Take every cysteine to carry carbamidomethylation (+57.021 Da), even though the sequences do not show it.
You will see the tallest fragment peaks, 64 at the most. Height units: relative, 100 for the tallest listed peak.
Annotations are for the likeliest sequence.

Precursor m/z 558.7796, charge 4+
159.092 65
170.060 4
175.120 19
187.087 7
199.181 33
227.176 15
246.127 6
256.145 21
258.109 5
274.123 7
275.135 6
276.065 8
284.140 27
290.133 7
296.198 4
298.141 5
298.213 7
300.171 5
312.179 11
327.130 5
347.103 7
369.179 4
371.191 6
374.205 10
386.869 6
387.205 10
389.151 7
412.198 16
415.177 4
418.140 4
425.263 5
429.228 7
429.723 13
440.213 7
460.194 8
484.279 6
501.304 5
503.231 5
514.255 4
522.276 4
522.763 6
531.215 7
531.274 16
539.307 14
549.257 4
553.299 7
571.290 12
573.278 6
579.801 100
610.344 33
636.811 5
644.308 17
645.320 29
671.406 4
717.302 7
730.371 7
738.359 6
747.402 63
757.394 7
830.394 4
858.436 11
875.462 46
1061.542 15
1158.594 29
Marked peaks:
* 175.120 = y1
* 312.179 = y2
* 425.263 = y3
* 539.307 = y4
* 610.344 = y5
* 747.402 = y6
* 374.205 = y6 2+
* 875.462 = y7
* 1061.542 = y8
* 531.274 = y8 2+
* 1158.594 = y9
* 579.801 = y9 2+
* 386.869 = y9 3+
* 645.320 = y10 2+
* 738.359 = y11 2+
* 227.176 = b2
* 298.213 = b3
* 484.279 = b5
* 644.308 = b6
* 757.394 = b7
* 522.276 = y4-NH3
* 730.371 = y6-NH3
* 858.436 = y7-NH3
* 429.723 = y7-NH3 2+
* 522.763 = y8-NH3 2+
* 571.290 = y9-NH3 2+
* 636.811 = y10-NH3 2+
* 199.181 = a2
* 246.127 = internal CL-CO
* 256.145 = internal PW-CO
* 258.109 = internal AAD
* 274.123 = internal CL
* 276.065 = internal DC
* 284.140 = internal PW
* 300.171 = internal LW
* 347.103 = internal ADC
* 371.191 = internal IAAD
* 389.151 = internal DCL
* 412.198 = internal PWQ
* 418.140 = internal AADC
* 549.257 = internal PWQH
* 159.092 = Imm-W
Potential peptides:
1. IIAADCLWMPWQHANLHR | 99%
Modified residues: only the fixed ones
Molecular formula: C101H150N30O24S2
Error: +0.5 ppm
Bond coverage: 15 of 17
Measured neutral mass: 2231.089 Da
Order taken from the database: A4-D5

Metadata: Sample organism: Fusarium graminearum. Sample details: extract: stress granule-enriched fraction. enzyme=trypsin. Measurements were performed with Q Exactive as the instrument.